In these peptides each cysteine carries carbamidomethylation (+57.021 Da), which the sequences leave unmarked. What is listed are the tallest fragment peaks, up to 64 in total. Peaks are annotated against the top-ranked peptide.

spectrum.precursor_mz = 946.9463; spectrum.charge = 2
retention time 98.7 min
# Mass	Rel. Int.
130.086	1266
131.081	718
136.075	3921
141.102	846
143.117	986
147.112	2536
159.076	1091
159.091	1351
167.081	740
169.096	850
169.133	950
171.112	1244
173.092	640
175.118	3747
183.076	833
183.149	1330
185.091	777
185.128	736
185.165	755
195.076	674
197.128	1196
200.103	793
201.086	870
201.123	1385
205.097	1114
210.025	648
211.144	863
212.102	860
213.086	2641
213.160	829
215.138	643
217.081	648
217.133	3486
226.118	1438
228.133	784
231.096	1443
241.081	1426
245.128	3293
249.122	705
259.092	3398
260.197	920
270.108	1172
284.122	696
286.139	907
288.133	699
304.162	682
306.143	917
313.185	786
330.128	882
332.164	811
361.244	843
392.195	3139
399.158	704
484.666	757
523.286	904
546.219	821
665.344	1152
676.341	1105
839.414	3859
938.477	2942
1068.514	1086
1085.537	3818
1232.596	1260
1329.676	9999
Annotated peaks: 147.112: y(1); 260.197: y(2); 361.244: y(3); 676.341: y(6); 839.414: y(7); 938.477: y(8); 1085.537: y(9); 1232.596: y(10); 1329.676: y(11); 665.344: y(11)++; 259.092: b(2); 130.086: y(1)-NH3; 1068.514: y(9)-NH3; 241.081: b(2)-H2O; 546.219: b(5)-H2O; 231.096: a(2); 131.081: internal-GT-CO; 159.076: internal-GT; 173.092: internal-AT; 183.076: internal-EA-H2O; 197.128: internal-TL-H2O; 201.086: internal-EA; 205.097: internal-FG; 215.138: internal-TL; 217.133: internal-PF-CO; 245.128: internal-PF; 288.133: internal-FGT-H2O; 306.143: internal-FGT; 392.195: internal-PFF; 136.075: immonium Y
Assignment: EEFGTPFFVYDEATLK
Reliability: 0.99
Lower-ranked matches: none in contention
Modified residues: none
Chemical formula: C90H125N17O28
Theoretical neutral mass: 1891.8880 Da
Precursor mass error: -5.3 ppm
Protein: Orn/DAP/Arg decarboxylase 2 N-terminal domain-containing protein (PANT1444_LOCUS11595, A0A7S0HMQ3)
Location: 49-64
Precursor neutral mass: 1891.878 Da
Order not shown by the fragments: F3-T5, D11-A13

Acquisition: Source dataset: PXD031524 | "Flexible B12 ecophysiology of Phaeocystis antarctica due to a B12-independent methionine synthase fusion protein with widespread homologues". Source species: Phaeocystis antarctica. The proteins underwent trypsin digestion. Instrument for these spectra: Q Exactive.